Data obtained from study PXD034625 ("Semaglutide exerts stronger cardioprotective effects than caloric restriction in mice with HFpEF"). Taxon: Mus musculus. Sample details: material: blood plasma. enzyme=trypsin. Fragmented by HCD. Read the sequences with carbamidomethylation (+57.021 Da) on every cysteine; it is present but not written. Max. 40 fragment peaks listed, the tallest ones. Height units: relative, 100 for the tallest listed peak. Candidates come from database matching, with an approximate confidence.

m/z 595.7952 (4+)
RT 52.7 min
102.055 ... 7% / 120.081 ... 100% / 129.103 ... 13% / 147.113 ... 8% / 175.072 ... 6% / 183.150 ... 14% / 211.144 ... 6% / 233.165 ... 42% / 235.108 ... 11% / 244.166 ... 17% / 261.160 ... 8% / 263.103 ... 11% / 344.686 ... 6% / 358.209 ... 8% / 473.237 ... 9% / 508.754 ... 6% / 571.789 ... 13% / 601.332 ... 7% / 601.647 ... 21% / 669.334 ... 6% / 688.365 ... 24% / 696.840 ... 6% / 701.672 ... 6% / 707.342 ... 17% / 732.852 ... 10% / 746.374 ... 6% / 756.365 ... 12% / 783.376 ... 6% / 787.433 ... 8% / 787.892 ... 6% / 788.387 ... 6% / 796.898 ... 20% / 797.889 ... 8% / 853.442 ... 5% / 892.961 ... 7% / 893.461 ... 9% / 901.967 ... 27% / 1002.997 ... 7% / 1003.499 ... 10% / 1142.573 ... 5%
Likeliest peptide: none found
Neutral mass: 2379.152 Da